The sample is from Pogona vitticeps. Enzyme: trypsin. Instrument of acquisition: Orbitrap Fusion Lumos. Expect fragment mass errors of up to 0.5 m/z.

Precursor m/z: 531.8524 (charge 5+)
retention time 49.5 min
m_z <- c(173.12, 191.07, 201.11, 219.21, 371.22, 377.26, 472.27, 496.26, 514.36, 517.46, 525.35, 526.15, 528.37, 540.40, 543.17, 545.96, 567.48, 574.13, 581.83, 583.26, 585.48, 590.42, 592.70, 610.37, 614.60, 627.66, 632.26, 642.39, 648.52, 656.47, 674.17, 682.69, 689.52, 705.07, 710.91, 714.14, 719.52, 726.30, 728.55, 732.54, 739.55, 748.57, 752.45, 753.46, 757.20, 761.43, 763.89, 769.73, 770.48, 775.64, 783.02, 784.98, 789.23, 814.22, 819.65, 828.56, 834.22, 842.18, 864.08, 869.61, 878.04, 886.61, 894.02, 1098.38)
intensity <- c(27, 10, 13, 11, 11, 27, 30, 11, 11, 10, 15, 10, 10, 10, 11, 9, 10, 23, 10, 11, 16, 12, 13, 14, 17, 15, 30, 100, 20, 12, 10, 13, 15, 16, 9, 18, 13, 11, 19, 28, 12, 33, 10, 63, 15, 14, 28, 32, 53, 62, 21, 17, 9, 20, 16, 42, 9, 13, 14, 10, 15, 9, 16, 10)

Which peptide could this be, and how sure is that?
MSIEEVC(cam)RKYNTDC(cam)VQGLTHSK
Reliability: 0.99

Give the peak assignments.
642.39 = y6, 775.64 = y19^3, 770.48 = y7, 472.27 = y4, 814.22 = b13^2, 585.48 = y5, 894.02 = b14^2, 689.52 = b6 or y17^3, 201.11 = b2-H2O, 590.42 = b5, 371.22 = y3, 219.21 = b2, 191.07 = a2, 528.37 = precursor-H2O^5, 869.61 = y8, 1098.38 = y18^2, 752.45 = y7-H2O, 567.48 = b9^2 or y5-H2O